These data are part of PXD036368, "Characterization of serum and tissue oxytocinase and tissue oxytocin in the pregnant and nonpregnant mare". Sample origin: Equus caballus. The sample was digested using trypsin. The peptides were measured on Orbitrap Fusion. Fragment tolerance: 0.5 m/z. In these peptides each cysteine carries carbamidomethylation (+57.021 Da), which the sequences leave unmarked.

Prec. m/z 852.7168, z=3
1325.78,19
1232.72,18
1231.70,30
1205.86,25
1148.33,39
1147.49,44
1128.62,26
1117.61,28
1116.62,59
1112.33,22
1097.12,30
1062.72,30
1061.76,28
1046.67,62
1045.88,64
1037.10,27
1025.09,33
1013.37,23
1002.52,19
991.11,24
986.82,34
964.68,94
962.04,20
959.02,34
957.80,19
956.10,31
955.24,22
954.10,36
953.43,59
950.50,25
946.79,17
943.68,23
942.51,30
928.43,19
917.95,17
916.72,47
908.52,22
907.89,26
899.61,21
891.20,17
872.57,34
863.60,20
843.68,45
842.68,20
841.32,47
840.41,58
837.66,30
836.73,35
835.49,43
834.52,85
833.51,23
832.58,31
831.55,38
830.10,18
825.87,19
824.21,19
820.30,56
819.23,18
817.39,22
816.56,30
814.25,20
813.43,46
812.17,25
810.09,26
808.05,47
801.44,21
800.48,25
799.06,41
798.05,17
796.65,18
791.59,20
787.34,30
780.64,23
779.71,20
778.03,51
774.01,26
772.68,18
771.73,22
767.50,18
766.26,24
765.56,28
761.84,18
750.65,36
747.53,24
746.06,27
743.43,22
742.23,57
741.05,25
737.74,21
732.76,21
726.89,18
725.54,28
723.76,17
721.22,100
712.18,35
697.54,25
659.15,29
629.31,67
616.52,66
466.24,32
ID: GSVHDFPDFNPSQDAEALYTAM(+15.99)K, confident
Mods: oxidation on M22; Formula: C112H162N28O39S; Precursor mass error: +0.4 ppm; Share of listed intensity explained: 29%; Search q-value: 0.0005; Protein: Annexin (ANXA6, F6W787); Order not shown by the fragments: G1-F6, P7-F9, P11-Q13, T20-M22
Annotation: 466.24 = y4 | 629.31 = y5 | 721.22 = y13²⁺ | 742.23 = y6 | 743.43 = y6 M+1 | 778.03 = y14²⁺ | 808.05 = b15²⁺ | 813.43 = y7 | 814.25 = y7 M+1 | 872.57 = b16²⁺ | 907.89 = b17²⁺ | 942.51 = y8 | 943.68 = y8 M+1 | 957.80 = y17²⁺ | 964.68 = b18²⁺ | 1002.52 = b9 | 1013.37 = y9 | 1045.88 = b19²⁺ | 1116.62 = b10 | 1117.61 = b10 M+1 | 1128.62 = y10 | 1205.86 = b22²⁺